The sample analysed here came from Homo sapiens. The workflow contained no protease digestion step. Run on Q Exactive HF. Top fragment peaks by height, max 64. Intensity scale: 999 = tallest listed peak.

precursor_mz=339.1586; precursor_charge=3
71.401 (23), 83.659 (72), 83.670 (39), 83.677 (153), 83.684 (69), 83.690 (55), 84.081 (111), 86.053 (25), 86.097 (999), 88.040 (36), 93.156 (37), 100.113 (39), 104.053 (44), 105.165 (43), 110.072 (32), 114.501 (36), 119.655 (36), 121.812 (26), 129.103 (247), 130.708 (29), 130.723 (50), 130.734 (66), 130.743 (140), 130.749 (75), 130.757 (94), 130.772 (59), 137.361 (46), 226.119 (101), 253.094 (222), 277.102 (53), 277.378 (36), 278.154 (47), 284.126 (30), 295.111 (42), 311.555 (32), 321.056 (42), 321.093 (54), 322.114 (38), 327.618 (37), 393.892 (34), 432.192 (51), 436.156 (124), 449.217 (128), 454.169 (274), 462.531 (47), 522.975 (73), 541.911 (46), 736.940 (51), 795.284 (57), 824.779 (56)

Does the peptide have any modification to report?
No, none.

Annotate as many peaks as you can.
- y2 +KM, 278.154
- y4 +GN, 449.217
- y6^3+ +NI, 226.119
- b2 +DH, 253.094
- b4 +SN, 454.169
- y4-17, 432.192
- b3-18, 322.114
- b4-18, 436.156
- a1, 88.040
- immonium K-17, 84.081
- immonium L/I, 86.097
- immonium M, 104.053
- immonium H, 110.072

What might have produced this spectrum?
DHSNIGNKM
Confidence in the match: near certain
Alternatives: none in contention